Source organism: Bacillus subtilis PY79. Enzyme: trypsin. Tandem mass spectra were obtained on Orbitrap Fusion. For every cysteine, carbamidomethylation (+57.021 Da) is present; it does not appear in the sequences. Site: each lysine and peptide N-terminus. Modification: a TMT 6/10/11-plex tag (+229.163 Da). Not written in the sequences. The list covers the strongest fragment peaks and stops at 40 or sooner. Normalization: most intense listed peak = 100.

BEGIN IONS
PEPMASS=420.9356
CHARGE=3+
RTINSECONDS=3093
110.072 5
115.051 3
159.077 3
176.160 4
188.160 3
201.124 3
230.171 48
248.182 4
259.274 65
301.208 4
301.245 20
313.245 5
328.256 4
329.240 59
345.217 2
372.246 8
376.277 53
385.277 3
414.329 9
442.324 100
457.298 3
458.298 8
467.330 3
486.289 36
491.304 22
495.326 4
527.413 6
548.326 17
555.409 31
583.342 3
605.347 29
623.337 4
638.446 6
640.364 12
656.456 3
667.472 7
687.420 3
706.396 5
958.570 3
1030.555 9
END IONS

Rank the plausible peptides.
VLLTGGDK
Posterior probability: 99%

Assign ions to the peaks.
115.051 [GG internal] | 159.077 [TG internal] | 230.171 [whole tag] | 301.245 [a(1)] | 329.240 [b(1)] | 376.277 [y(1)] | 414.329 [a(2)] | 442.324 [b(2)] | 491.304 [y(2)] | 527.413 [a(3)] | 548.326 [y(3)] | 555.409 [b(3)] | 605.347 [y(4)] | 638.446 [b(4)-H2O] | 656.456 [b(4)] | 706.396 [y(5)]

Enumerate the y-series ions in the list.
y1, y2, y3, y4 and y5.

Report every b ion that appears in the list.
b1, b2, b3 and b4.

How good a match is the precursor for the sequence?
The error is -0.4 ppm relative to the theoretical m/z of 420.9358.

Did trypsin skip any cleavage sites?
Count: 0.